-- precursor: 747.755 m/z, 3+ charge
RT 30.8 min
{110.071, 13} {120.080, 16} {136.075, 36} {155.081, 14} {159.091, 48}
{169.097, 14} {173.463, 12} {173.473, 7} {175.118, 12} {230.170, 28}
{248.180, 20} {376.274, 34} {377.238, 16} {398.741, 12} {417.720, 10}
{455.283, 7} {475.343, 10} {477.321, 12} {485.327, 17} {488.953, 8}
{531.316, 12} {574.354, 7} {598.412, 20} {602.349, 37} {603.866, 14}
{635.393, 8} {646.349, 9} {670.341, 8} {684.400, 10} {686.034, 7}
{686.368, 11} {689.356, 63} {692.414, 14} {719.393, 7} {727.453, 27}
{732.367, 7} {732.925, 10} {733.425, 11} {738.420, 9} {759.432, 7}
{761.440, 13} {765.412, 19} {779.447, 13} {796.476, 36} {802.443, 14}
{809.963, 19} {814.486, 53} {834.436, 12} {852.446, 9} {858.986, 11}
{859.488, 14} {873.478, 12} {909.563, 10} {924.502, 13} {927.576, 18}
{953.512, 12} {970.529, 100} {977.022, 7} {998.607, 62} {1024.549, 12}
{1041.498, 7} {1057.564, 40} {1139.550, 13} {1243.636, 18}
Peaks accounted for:
ion	m/z
y1	175.118
y6	689.356
y7	802.443
y8	873.478
y9	970.529
y10	1057.564
y11	1243.636
b3	485.327
b4	598.412
b5	727.453
b6	814.486
b7	927.576
b8	998.607
y9-NH3	953.512
b6-H2O	796.476
b7-H2O	909.563
PA internal	169.097
immonium W	159.091
cleaved tag	230.170
Top hit: [TMT6plex]-GVVIESIAWSPALPTQSTR
Probability correct: 90%
Could also be: nothing close
Chemical formula: C98[13C]4H166N25[15N]O30 | Cleavages seen: 12 of 18 | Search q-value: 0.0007 | Organism: Chaetomium thermophilum | Observed mass: 2240.243 Da

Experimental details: Organism(s): Thermochaetoides thermophila. Proteolytic enzyme: trypsin. For these measurements the instrument was Q Exactive Plus and fragmentation was done by HCD.